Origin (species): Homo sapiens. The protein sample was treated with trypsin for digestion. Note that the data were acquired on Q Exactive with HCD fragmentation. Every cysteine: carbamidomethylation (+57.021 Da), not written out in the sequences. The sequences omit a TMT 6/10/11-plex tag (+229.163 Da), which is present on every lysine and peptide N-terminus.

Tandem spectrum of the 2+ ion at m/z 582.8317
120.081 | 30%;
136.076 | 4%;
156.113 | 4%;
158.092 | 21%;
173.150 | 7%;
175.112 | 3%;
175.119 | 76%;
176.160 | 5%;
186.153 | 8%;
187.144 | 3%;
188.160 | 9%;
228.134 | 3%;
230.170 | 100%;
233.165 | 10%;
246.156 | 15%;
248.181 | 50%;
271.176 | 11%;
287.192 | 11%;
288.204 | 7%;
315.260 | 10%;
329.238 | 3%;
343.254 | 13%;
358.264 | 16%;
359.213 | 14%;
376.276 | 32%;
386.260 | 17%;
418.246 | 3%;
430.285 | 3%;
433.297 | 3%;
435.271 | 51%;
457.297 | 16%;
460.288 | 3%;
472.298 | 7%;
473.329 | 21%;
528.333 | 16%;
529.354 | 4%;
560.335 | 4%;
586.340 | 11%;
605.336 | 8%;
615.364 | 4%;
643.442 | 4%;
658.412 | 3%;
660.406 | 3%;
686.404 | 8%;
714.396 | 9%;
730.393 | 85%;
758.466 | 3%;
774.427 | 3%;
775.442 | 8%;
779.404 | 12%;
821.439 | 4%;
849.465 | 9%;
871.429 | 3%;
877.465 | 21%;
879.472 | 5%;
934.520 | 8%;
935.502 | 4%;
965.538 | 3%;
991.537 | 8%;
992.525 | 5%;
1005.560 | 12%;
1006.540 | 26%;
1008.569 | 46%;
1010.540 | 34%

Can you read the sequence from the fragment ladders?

The precursor, m/z 582.8317 with charge state 2+, has neutral mass 1163.649 Da.

y series | from C-terminus | start H2O + H+ (19.018):
y1 175.119: +156.101 = R
y2 288.204: +113.085 = L/I
y3 435.271: +147.067 = F
y? 779.404: +344.133 = a stretch that the mass alone does not identify
Gap between the last y ion and the whole peptide (MH+): 385.25 = a gap that fits R, or G + V, after taking off the terminal +229.16 (order open)

b series from the N-terminal end, starting value H+ (1.007):
b1 287.192: +286.185 = G with the terminal +229.16
b2 386.260: +99.068 = V
b3 457.297: +71.037 = A
b4 528.333: +71.036 = A
b5 615.364: +87.031 = S
b6 730.393: +115.029 = D
b7 877.465: +147.072 = F
Taking water and the last b ion from MH+ leaves 269.18 = a gap that fits L/I + R (order open)

The spectrum is assigned to GVAASDFIR, calculated mass 1163.650 Da. Note that the steps do not separate L from I.

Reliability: 99%
Explained peaks: imm F (120.081), y1-NH3 (158.092), y1 (175.119), whole tag (230.170), y2-NH3 (271.176), b1 (287.192), y2 (288.204), a2 (358.264), b2 (386.260), y3-NH3 (418.246), y3 (435.271), b3 (457.297), b4 (528.333), b5 (615.364), b6 (730.393), y7 (779.404), a7 (849.465), b7 (877.465)